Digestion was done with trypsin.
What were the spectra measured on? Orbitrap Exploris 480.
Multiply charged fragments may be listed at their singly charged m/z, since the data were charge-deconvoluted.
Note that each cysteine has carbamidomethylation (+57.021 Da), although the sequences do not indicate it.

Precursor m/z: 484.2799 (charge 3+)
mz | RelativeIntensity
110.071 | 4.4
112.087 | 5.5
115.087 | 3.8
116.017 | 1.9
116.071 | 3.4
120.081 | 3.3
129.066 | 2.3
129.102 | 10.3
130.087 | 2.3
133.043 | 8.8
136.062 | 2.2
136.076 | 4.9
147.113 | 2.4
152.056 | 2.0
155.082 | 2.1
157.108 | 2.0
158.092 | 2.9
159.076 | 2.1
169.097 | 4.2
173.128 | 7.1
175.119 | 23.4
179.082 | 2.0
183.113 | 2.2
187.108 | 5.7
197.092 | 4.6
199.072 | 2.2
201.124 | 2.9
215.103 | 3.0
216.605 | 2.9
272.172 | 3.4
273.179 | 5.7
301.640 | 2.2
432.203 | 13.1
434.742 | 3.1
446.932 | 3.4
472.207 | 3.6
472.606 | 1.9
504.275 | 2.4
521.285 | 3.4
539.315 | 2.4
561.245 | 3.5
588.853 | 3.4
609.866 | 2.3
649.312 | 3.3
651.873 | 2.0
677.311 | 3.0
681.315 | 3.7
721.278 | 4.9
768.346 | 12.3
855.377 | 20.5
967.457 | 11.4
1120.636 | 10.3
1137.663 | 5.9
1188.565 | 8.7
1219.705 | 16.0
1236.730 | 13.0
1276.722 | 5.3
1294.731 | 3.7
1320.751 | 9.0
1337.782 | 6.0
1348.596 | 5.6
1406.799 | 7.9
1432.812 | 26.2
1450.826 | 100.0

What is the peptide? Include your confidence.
{"(ac)-ATVIRHGETLRR": 0.90}

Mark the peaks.
immonium H 110.071, immonium R-NH3 112.087, y1-H2O 157.108, y1-NH3 158.092, y1 175.119, a2 187.108, b2-H2O 197.092, b2 215.103, y4++ 273.179, y7++ 434.742, b9++ 504.275, y10-H2O++ 609.866, y9-NH3 1120.636, y9 1137.663, y10-NH3 1219.705, y10 1236.730, b11 1276.722, y11-NH3 1320.751, y11 1337.782, prec 1450.826

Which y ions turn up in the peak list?
y1, y4, y7, y9, y10 and y11.

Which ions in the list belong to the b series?
b2, b9 and b11.

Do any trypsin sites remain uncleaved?
2; cleavage was missed after R5 and R11.